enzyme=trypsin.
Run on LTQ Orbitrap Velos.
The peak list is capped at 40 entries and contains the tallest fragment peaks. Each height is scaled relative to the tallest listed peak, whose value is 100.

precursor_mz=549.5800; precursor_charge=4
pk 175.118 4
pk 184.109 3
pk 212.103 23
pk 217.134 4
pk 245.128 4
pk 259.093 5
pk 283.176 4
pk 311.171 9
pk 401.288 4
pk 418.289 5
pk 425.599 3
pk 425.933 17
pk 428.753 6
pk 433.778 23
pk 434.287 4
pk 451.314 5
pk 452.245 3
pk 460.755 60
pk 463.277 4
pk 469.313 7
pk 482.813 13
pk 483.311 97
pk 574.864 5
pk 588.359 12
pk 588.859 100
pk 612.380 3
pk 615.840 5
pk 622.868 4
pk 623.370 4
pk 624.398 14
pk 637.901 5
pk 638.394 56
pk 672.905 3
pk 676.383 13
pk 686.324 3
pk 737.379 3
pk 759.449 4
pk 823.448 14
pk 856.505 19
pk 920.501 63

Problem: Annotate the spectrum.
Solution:
b5++	588.86
b3++	483.31
y7	920.50
y7++	460.76
b6++	638.39
internal PN	212.10
b2++	433.78
y7-CH4SO	856.51
y6	823.45
y5	676.38
internal VPN	311.17
y7-CH4SO++	428.75
y10++	615.84
y1	175.12
y6-CH4SO	759.45
internal PF-CO	217.13
internal PF	245.13
y3	401.29
y5-CH4SO	612.38
internal PN-CO	184.11
y7-NH3++	452.25

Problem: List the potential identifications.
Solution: (itraq8)-EK(itraq8)VPNVPFQM(ox)LLR
P(correct): 99%

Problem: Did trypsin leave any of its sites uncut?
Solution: 1; cleavage was missed after K2.